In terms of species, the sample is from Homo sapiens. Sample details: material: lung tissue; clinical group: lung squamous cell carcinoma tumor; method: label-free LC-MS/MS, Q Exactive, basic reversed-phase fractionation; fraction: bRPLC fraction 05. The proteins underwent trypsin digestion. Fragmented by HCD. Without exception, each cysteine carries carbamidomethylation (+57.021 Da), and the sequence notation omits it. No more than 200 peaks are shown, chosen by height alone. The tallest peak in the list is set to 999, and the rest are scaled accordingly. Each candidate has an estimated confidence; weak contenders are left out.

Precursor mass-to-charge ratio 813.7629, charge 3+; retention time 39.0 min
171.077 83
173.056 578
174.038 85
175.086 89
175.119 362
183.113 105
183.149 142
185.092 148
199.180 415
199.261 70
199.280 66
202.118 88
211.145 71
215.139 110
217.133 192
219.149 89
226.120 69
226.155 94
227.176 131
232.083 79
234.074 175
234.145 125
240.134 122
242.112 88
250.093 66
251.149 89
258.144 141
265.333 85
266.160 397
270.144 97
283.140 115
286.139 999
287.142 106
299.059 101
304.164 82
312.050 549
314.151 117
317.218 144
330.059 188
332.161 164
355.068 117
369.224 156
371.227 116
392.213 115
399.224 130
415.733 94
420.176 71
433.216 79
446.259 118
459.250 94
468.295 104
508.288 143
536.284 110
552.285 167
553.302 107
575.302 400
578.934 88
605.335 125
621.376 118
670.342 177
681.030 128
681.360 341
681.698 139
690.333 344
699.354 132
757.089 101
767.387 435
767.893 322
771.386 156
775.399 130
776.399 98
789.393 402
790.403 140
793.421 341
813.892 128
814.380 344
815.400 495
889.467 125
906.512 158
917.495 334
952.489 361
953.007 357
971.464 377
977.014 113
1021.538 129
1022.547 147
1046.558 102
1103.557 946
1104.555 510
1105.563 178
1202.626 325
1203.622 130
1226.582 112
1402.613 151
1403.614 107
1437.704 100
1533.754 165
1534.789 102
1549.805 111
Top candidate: [Carbamyl]-ELLHKELPSFVGEKVDEEGLK
Probability correct: 0.99
Explained intensity: 53% | Protein match: Protein S100-A2 (S100A2, P29034) | Residues whose order the peaks leave open: K5-E6, P8-F10, G12-E13, G19-K21
Matched peaks: 173.056 b1, 183.149 int(LP-CO), 185.092 int(PS), 199.180 int(LL-CO), 211.145 int(LP), 227.176 int(LL), 251.149 int(LH), 258.144 a2, 266.160 int(HK), 286.139 b2, 287.142 b2 iso1, 304.164 int(FVG), 314.151 int(PSF-H2O), 317.218 y3, 332.161 int(PSF), 371.227 a3, 399.224 b3, 446.259 y4, 459.250 y8++, 508.288 a4, 536.284 b4, 552.285 y10++, 575.302 y5, 690.333 y6, 767.387 y14++, 767.893 y14++ iso1, 771.386 y7-H2O, 775.399 b6-H2O, 776.399 b6-H2O iso1, 789.393 y7, 790.403 y7 iso1, 793.421 b6, 889.467 b7-NH3, 906.512 b7, 917.495 y8, 1103.557 y10, 1104.555 y10 iso1, 1105.563 y10 iso2, 1202.626 y11, 1203.622 y11 iso1